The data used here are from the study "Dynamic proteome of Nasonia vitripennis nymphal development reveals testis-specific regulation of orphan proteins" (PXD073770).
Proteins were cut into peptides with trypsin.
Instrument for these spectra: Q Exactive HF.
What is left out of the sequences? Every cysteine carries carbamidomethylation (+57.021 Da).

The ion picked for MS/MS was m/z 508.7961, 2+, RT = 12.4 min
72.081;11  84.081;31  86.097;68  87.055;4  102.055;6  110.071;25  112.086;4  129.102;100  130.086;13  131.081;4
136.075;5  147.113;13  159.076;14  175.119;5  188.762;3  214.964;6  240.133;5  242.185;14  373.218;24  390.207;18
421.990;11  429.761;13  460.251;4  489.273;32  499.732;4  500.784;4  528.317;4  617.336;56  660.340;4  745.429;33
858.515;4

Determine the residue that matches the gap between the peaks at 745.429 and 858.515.
The peaks are 113.086 apart, matching leucine or isoleucine (L/I) with residue mass 113.084.

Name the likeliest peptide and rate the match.
SAIKQVASGR (0.99)

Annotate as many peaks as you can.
[(72.081, "immonium V"), (84.081, "immonium K-NH3"), (86.097, "immonium L/I"), (112.086, "immonium R-NH3"), (131.081, "a2"), (159.076, "b2"), (175.119, "y1"), (242.185, "int IK"), (373.218, "y7^2"), (390.207, "y4"), (429.761, "y8^2"), (489.273, "y5"), (528.317, "b5"), (617.336, "y6"), (745.429, "y7"), (858.515, "y8")]

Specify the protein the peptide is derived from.
glutamate synthase (NADH) (A0A7M7QRP9), residues 958 to 967; it is shared, with other genes numbering 2.

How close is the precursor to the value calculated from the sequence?
Theoretical m/z 508.7960; mass error +0.2 ppm.

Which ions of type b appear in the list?
b2 and b5.

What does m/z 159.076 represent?
It is b2 at m/z 159.076: the first 2 residues (SA), charge 1+.